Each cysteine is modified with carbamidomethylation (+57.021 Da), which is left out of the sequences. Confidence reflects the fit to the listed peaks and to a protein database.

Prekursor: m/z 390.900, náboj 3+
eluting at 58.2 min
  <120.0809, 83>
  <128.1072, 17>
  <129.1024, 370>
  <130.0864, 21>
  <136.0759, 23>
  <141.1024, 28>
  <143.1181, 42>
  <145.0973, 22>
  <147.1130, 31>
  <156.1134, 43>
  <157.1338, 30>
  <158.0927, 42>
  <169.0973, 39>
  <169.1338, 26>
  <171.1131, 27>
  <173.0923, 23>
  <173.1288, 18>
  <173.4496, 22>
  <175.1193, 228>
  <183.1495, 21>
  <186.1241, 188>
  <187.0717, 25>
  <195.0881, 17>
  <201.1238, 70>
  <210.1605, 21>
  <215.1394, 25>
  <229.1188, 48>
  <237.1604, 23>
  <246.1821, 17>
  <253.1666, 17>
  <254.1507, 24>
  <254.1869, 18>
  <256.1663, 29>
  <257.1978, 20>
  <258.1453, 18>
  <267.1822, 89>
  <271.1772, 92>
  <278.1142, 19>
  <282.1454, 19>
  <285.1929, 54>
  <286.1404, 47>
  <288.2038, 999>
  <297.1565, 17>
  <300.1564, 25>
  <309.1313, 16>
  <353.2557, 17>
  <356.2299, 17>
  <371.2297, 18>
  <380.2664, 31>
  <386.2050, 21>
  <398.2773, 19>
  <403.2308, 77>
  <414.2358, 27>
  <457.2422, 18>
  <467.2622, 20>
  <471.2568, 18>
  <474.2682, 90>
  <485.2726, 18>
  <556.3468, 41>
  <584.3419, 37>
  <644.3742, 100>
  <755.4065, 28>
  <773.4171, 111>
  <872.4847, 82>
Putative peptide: IGKVEGIADIR 99%
Modified residues: none
Theoretical neutral mass: 1169.6768 Da
Explained intensity: 67%
From protein: UPF0735 ACT domain-containing protein FN1487 (FN1487, Q8RDM5)
Protein positions: 138-148
Protein's organism: Fusobacterium nucleatum
Order not shown by the fragments: I1-G2
Peaks accounted for: 288.2038 is y2, 175.1193 is y1, 186.1241 is int GK, 773.4171 is y7, 644.3742 is y6, 271.1772 is y2-NH3, 474.2682 is y4, 872.4847 is y8, 403.2308 is y3, 201.1238 is int VE-CO, 285.1929 is int GKV, 229.1188 is int VE, 286.1404 is int VEG, 143.1181 is a2, 158.0927 is y1-NH3, 556.3468 is a6, 584.3419 is b6, 380.2664 is b4-H2O, 141.1024 is b3-H2O^2, 755.4065 is y7-H2O, 414.2358 is int GKVE, 171.1131 is b2, 187.0717 is int EG, 300.1564 is int EGI, 386.2050 is y3-NH3, 398.2773 is b4, 282.1454 is int EGI-H2O, 457.2422 is y4-NH3

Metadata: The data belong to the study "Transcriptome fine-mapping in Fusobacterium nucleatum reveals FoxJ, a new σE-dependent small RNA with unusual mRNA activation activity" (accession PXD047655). The sample material stems from Fusobacterium nucleatum subsp. nucleatum ATCC 23726. The proteins had been digested by trypsin. Acquisition: HCD on Orbitrap Fusion.